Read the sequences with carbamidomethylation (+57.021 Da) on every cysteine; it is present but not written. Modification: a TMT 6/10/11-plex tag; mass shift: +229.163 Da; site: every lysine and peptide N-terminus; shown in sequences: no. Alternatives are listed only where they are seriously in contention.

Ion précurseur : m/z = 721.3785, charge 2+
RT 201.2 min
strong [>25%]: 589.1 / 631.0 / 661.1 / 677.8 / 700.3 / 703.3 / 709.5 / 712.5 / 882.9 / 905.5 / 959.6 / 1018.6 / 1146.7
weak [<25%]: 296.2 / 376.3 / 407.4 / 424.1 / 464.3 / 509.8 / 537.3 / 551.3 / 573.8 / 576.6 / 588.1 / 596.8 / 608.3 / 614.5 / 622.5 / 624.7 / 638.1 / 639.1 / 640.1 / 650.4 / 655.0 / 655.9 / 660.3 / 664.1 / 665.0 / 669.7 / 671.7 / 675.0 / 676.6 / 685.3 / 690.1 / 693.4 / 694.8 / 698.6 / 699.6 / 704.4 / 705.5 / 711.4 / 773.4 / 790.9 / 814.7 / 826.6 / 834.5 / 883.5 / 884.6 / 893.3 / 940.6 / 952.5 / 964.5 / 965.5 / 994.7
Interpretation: FLNTEALQNY (0.99)
Theoretical neutral mass: 1440.7452 Da; Backbone bonds with an ion: 5 of 9; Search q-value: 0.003; Protein: Myb-binding protein 1A (Mybbp1a, O35821); Location: 395-404; Cleavage: one end was not made by the enzyme
Matched peaks: 296.2 y2; 424.1 y3; 537.3 y4; 608.3 y5; 712.5 prec-H2O^2; 834.5 b5; 905.5 b6; 952.5 y8; 1018.6 b7; 1146.7 b8

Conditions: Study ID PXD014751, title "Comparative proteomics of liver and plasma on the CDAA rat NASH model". Sample origin: Rattus norvegicus. Sample details: strain: Han Wistar (RjHan:WI); time: 12 weeks on diet; diet: CDAA and CSAA animals mixed in one TMT plex. For digestion, trypsin was used. Fragmentation: CID; instrument: Orbitrap Fusion Lumos. The fragment scans are low resolution (about ±0.5 m/z).